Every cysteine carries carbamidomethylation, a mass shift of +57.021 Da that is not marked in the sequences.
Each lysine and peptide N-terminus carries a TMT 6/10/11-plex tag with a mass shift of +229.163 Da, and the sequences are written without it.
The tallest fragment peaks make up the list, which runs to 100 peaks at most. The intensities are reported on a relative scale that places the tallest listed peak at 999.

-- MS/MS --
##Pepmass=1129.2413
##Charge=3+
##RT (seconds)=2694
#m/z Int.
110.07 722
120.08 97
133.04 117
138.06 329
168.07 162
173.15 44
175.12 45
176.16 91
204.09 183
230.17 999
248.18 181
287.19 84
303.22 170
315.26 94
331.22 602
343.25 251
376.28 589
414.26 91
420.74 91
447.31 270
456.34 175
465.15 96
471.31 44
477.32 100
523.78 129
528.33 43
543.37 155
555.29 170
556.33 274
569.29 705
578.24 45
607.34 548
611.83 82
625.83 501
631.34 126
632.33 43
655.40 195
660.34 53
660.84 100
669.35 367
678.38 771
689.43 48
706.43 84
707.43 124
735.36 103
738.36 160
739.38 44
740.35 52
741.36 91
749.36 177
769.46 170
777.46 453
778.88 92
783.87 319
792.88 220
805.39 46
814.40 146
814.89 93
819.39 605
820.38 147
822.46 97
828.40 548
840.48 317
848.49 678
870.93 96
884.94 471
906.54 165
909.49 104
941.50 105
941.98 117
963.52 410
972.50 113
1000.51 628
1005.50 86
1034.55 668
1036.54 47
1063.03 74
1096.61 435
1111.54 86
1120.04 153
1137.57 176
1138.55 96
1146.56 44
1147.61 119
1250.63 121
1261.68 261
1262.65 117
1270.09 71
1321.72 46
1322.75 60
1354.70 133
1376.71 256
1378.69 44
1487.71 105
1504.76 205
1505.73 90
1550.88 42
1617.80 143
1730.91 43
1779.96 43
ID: TPGAVNACHLSCSALLQDNIADAVACAK 99%
Modified residues: only the fixed ones | Chemical formula: C136[13C]8H239N39[15N]2O46S3 | Calculated mass: 3384.6994 Da | Bonds covered: 24 of 27 | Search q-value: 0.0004 | Source protein: Lysozyme C (LYZ, P61626) | Location: 88-115 | Measured neutral mass: 3384.702 Da | Stretches of unproven order: P2-A4, N6-A7
Fragment annotation:
110.07 → H immonium
133.04 → C(cam) immonium
230.17 → tag ion
303.22 → a1
331.22 → b1
376.28 → y1
447.31 → y2
556.33 → b4
569.29 → b9^2
607.34 → y3
625.83 → b10^2
631.34 → y10^2
655.40 → b5
660.34 → b11-H2O^2
660.84 → b11-NH3^2
669.35 → b11^2
678.38 → y4
740.35 → b12-H2O^2
749.36 → b12^2
777.46 → y5
783.87 → b13-H2O^2
792.88 → b13^2
819.39 → b14-H2O^2
822.46 → b7-H2O
828.40 → b14^2
840.48 → b7
848.49 → y6
884.94 → b15^2
963.52 → y7
1000.51 → b8
1005.50 → b17^2
1034.55 → y8
1063.03 → b18^2
1111.54 → b19-NH3^2
1120.04 → b19^2
1137.57 → b9
1261.68 → y10
1376.71 → y11
1504.76 → y12
1505.73 → b27^2

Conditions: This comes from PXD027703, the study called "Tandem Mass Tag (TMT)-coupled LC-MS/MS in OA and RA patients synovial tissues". In terms of species, the sample is from Homo sapiens. The sample: run type: fraction series; material: synovial tissue; mixed groups: rheumatoid arthritis pools and osteoarthritis pools; extract: high pH reversed-phase peptide fraction. Protease for the digest: trypsin. Fragmentation was carried out by HCD, with Q Exactive as the instrument.